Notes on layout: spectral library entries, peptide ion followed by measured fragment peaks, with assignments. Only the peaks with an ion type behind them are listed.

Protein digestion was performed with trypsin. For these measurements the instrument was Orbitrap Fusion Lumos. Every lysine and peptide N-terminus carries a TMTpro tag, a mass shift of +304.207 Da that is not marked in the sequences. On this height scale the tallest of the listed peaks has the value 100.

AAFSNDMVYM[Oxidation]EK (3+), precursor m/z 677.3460
451.319;100 [y1]
910.458;55 [b6]
580.362;33 [y2]
594.357;25 [b3]
1041.500;22 [b7]
447.288;21 [b2]
826.463;16 [y4-CH4SO]
305.213;16 [intact tag]
663.397;13 [y3-CH4SO]
727.397;10 [y3]
376.251;9 [b1]
136.076;9 [imm(Y)]
317.109;8 [internal SND]
681.390;7 [b4]
1140.567;7 [b8]
890.464;6 [y4]
566.361;6 [a3]
925.529;5 [y5-CH4SO]
Probability correct: 0.99

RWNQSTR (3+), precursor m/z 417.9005
175.119;100 [y1]
791.379;91 [y6]
305.214;39 [intact tag]
605.299;38 [y5]
159.092;34 [imm(W)]
363.199;31 [y3]
491.255;23 [y4]
488.769;15 [b5++]
231.162;12 [b1++]
774.348;10 [y6-NH3]
259.140;10 [y2-NH3]
381.223;10 [b3++]
276.167;8 [y2]
773.366;7 [y6-H2O]
Probability correct: 0.99

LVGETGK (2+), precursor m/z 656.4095
418.297;100 [b1]
795.451;75 [y5]
894.519;65 [y6]
517.366;54 [b2]
609.387;47 [y3]
703.431;40 [b4]
305.214;37 [intact tag]
508.340;36 [y2]
390.303;35 [a1]
804.476;24 [b5]
451.319;21 [y1]
574.388;15 [b3]
861.497;11 [b6]
675.431;11 [a4]
738.426;10 [y4]
647.408;10 [prec-H2O++]
489.370;9 [a2]
777.439;4 [y5-H2O]
876.510;3 [y6-H2O]
720.419;3 [y4-H2O]
Probability correct: 0.99

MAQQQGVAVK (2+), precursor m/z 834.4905
451.319;100 [y1]
621.425;82 [y3]
1047.556;73 [b7]
436.255;72 [b1]
777.515;57 [y5]
1118.591;57 [b8]
635.350;55 [b3]
891.466;54 [b5]
507.292;52 [b2]
1217.662;48 [b9]
948.488;47 [b6]
763.408;46 [b4]
550.387;44 [y2]
825.978;36 [prec-NH3++]
1232.724;26 [y9]
905.572;26 [y6]
1033.632;25 [y7]
305.214;25 [intact tag]
408.260;22 [a1]
1019.558;19 [a7]
720.493;17 [y4]
888.545;14 [y6-NH3]
735.414;12 [a4]
1161.688;12 [y8]
607.356;11 [a3]
863.471;10 [a5]
1016.608;10 [y7-NH3]
825.482;8 [prec-H2O++]
1101.573;6 [b8-NH3]
1144.665;6 [y8-NH3]
1189.667;5 [a9]
479.297;5 [a2]
1030.527;4 [b7-NH3]
1200.631;4 [b9-NH3]
257.124;4 [internal QQ]
Probability correct: 0.99